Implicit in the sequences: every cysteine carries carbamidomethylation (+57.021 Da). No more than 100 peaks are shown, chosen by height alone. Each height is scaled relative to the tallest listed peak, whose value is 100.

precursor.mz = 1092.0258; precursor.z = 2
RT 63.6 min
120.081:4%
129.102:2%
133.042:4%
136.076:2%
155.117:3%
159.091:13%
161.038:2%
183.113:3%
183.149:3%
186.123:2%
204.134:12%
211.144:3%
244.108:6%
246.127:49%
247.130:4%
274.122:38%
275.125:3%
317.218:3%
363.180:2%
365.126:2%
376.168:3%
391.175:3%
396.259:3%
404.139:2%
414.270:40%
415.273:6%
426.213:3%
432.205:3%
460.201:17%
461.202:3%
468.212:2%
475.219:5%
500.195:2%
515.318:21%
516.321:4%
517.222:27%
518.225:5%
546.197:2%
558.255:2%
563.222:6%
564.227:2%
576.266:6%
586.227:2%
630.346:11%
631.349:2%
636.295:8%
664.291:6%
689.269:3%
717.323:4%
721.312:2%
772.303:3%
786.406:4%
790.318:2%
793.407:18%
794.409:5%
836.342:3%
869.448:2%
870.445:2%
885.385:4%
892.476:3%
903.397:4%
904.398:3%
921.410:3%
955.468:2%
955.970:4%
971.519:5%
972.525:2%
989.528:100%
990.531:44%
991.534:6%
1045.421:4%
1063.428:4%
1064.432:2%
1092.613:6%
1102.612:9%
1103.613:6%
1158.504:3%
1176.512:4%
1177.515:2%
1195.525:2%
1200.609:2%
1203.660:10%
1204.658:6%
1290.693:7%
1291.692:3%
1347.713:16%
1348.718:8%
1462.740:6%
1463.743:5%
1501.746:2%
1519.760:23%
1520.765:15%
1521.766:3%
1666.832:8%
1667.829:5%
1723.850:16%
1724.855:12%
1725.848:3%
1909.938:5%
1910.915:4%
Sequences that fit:
1. CIWGFGDGSTIPVYDTPIGK (prob. 0.70)
2. CIWGFGDGSTIPVYDTPLGK (prob. 0.30)
Mass alone cannot separate the I and L versions.
Annotated peaks (first sequence): F immonium at 120.081; y1-H2O at 129.102; a1 at 133.042; Y immonium at 136.076; W immonium at 159.091; int IP-CO at 183.149; y2-H2O at 186.123; y2 at 204.134; int IP at 211.144; int WG at 244.108; a2 at 246.127; a2+i at 247.130; b2 at 274.122; b2+i at 275.125; y3 at 317.218; int WGF at 391.175; y4-H2O at 396.259; y4 at 414.270; y4+i at 415.273; a3 at 432.205; b3 at 460.201; b3+i at 461.202; int PVYD at 475.219; y5 at 515.318; y5+i at 516.321; b4 at 517.222; b4+i at 518.225; int PVYDT at 576.266; y6 at 630.346; y6+i at 631.349; a5 at 636.295; b5 at 664.291; b6 at 721.312; y7 at 793.407; y7+i at 794.409; b7 at 836.342; y8 at 892.476; y18^2 at 955.468; y18^2+i at 955.970; y9-H2O at 971.519; y9-H2O+i at 972.525; y9 at 989.528; y9+i at 990.531; y9+2i at 991.534; b10-H2O at 1063.428; b10-H2O+i at 1064.432; y10 at 1102.612; y10+i at 1103.613; b11-H2O at 1176.512; b11-H2O+i at 1177.515; y11 at 1203.660; y11+i at 1204.658; y12 at 1290.693; y12+i at 1291.692; y13 at 1347.713; y13+i at 1348.718; y14 at 1462.740; y14+i at 1463.743; y15-H2O at 1501.746; y15 at 1519.760; y15+i at 1520.765; y15+2i at 1521.766; y16 at 1666.832; y16+i at 1667.829; y17 at 1723.850; y17+i at 1724.855; y17+2i at 1725.848; y18 at 1909.938

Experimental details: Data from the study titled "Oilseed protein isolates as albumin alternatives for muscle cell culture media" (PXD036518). Conditions of this sample: organism: Brassica napus; material: rapeseed protein isolate; extract: alkaline extraction, acid precipitation, soluble at pH 7.2, ultrafiltration 3 kDa. Cleavage enzyme: trypsin. Note that the data were acquired on Orbitrap Exploris 480 with HCD fragmentation.